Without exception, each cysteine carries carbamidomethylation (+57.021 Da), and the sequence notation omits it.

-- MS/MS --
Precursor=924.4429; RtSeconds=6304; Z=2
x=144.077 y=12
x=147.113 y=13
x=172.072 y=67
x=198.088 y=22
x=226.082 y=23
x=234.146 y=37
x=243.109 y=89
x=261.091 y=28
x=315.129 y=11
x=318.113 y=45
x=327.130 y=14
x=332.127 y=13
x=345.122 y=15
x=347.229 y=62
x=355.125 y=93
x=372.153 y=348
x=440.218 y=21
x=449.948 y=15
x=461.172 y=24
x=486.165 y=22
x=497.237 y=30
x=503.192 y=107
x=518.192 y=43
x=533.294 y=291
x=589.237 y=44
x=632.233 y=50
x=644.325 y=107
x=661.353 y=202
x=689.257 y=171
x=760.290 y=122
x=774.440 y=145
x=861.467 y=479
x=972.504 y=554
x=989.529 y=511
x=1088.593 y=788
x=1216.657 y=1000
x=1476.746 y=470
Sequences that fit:
1) (+43.01)-QAEMEGAVQSIQGELSK [medium]
Precursor neutral mass: 1846.871 Da
Labelled peaks:
147.113: y1
234.146: y2
347.229: y3
533.294: y5
661.353: y6
774.440: y7
861.467: y8
989.529: y9
1088.593: y10
1216.657: y12
1476.746: y14
172.072: b1
243.109: b2
372.153: b3
503.192: b4
632.233: b5
689.257: b6
760.290: b7
644.325: y6-17
972.504: y9-17
226.082: b2-17
355.125: b3-17
486.165: b4-17
144.077: a1
261.091: internal EM
315.129: internal QGE
318.113: internal MEG
332.127: internal AEM
461.172: internal AEME

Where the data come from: The sample derives from Homo sapiens. Experimental condition: clinical group: ovarian cancer metastasis; extract: ECM enrichment, urea solubilization, trypsin digest. Digestion of the proteins employed trypsin. The peptides were measured on Q Exactive.